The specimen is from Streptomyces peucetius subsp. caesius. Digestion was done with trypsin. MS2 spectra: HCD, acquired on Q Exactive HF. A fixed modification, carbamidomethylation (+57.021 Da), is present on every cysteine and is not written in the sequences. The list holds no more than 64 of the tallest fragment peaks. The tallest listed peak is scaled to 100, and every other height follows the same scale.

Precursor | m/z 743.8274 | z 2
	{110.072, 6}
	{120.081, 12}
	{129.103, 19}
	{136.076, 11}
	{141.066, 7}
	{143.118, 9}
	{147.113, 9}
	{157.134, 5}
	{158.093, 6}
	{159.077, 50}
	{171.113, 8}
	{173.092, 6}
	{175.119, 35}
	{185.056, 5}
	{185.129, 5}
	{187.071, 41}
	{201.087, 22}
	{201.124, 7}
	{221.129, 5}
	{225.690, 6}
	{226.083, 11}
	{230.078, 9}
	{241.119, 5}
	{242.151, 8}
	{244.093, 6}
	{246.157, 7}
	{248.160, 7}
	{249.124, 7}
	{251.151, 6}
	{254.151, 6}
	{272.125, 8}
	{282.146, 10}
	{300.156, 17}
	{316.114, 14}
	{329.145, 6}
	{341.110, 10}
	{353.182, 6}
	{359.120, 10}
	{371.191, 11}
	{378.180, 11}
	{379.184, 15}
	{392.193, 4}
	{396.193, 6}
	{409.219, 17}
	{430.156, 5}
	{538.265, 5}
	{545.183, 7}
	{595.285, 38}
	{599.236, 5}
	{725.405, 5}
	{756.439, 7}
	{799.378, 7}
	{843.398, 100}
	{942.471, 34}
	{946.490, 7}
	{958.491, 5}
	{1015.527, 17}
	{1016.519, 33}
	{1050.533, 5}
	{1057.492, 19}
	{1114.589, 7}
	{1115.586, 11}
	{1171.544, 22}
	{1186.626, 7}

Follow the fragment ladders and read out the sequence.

With a charge of 2+, the precursor at m/z 743.8274 amounts to 1485.640 Da as a neutral molecule.

Start at 19.018 (water plus a proton) and follow the y series from the C-terminus:
y1 175.119: +156.101 = R
y2 246.157: +71.038 = A
y3 409.219: +163.062 = Y
y4 538.265: +129.046 = E
y5 595.285: +57.020 = G
y7 843.398: +248.113 = a gap that may be F + T (this step gives no order)
y8 942.471: +99.073 = V
y9 1057.492: +115.021 = D
y10 1171.544: +114.052 = N
Last y ion to whole peptide (MH+): 315.10 = a gap that may be E + W (this step gives no order)

b series, N-terminal residue first, counted from a proton (1.007):
b? 187.071: +186.064 = a gap that may be W, or A + D, or E + G (this step gives no order)
b? 316.114: +129.043 = E
b? 430.156: +114.042 = N
b? 545.183: +115.027 = D

Putting the steps together: (186.064 Da)ENDV(248.113 Da)GEYAR. This is not a full sequence.

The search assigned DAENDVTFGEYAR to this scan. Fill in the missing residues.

186.064 Da is DA, whose residues add up to 186.064.
248.113 Da is TF, whose residues add up to 248.116.
Whole peptide: calculated 1485.637 Da, measured 1485.640.

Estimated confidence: 0.99
Fragment annotation:
- y7, 843.40
- a2, 159.08
- b2, 187.07
- y5, 595.29
- y1, 175.12
- y8, 942.47
- y10, 1171.54
- int. AE, 201.09
- y9, 1057.49
- y3, 409.22
- b3, 316.11
- F immonium, 120.08
- int. EN-H2O, 226.08
- Y immonium, 136.08
- int. END, 359.12
- int. END-H2O, 341.11
- int. ND, 230.08
- int. VT, 201.12
- int. TF, 249.12
- b5, 545.18
- y2, 246.16
- int. EN, 244.09
- int. NDV, 329.15
- int. AE-CO, 173.09
- y1-NH3, 158.09
- b4, 430.16
- int. TF-CO, 221.13
- y4, 538.27
- y3-NH3, 392.19